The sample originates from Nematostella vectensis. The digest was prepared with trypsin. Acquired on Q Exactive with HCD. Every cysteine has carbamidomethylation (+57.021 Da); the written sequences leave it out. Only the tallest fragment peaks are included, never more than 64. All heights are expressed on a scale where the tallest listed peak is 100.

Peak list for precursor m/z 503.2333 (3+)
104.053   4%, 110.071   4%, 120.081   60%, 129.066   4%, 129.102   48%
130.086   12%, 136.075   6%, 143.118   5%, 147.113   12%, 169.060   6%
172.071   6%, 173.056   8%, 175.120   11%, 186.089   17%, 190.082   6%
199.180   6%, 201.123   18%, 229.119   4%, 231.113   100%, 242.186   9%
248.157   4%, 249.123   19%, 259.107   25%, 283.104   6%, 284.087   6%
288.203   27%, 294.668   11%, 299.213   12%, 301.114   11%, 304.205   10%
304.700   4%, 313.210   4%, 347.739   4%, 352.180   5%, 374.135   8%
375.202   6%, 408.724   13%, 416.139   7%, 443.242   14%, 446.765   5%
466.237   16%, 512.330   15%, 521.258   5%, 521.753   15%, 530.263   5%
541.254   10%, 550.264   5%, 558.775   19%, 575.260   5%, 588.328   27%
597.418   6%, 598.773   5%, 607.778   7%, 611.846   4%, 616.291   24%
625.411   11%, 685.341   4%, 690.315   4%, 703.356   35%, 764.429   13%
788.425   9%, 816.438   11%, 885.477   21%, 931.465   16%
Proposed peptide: EFDGQDLDGRPMK (prob. 99%)
Modified residues: none; Formula: C63H98N18O23S; Cleavages seen: 9 of 12; Organism: Nematostella vectensis; Precursor neutral mass: 1506.678 Da; Cleavage: one end was not made by the enzyme
Assignments:
| m/z | ion |
|---|---|
| 147.113 | y1 +K |
| 375.202 | y3 +PM |
| 588.328 | y5 +GR |
| 294.668 | y5^2 |
| 703.356 | y6 +D |
| 352.180 | y6^2 |
| 816.438 | y7 +L |
| 408.724 | y7^2 |
| 931.465 | y8 +D |
| 466.237 | y8^2 |
| 530.263 | y9^2 +Q |
| 558.775 | y10^2 +G |
| 616.291 | y11^2 +D |
| 129.102 | y1-H2O |
| 130.086 | y1-NH3 |
| 685.341 | y6-H2O |
| 521.258 | y9-H2O^2 |
| 521.753 | y9-NH3^2 |
| 550.264 | y10-NH3^2 |
| 607.778 | y11-NH3^2 |
| 259.107 | b2-H2O |
| 374.135 | b3-H2O |
| 249.123 | a2 |
| 173.056 | DG internal |
| 186.089 | GQ internal |
| 201.123 | DL-CO internal |
| 229.119 | DL internal |
| 301.114 | DGQ internal |
| 416.139 | DGQD internal |
| 104.053 | imm. M |
| 120.081 | imm. F |